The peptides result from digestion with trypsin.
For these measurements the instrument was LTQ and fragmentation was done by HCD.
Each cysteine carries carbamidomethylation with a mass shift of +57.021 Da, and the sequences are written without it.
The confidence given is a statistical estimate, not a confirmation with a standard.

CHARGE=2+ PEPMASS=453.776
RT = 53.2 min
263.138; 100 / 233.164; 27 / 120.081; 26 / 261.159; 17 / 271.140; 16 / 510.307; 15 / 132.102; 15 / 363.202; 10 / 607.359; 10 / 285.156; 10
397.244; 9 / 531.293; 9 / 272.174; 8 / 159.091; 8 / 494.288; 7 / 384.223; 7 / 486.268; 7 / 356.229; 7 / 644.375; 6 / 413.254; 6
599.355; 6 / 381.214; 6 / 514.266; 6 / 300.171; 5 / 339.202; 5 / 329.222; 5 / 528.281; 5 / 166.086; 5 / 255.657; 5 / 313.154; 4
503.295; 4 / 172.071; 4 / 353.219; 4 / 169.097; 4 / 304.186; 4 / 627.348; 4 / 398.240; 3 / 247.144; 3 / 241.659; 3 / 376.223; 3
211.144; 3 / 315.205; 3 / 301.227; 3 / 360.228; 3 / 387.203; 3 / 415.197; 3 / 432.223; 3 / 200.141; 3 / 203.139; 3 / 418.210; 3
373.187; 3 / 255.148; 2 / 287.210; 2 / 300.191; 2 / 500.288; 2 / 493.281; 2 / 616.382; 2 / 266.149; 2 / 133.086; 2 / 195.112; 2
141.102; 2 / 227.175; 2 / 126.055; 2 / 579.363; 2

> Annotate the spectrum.
510.307 [b4]; 132.102 [y1]; 607.359 [b5]; 397.244 [y4]; 272.174 [a2]; 159.091 [W immonium]; 413.254 [b3]; 300.171 [b2]; 203.139 [y2]; 300.191 [y3]; 579.363 [a5]

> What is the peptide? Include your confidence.
WLLPPPAL
Probability correct: 99%
Alternatives: none found

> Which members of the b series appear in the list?
b2, b3, b4 and b5.

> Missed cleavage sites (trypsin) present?
The peptide contains none.

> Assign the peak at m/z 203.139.
The peak at m/z 203.139 belongs to y2, i.e. the last 2 residues (AL), charge 1+.

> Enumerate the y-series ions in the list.
y1, y2, y3 and y4.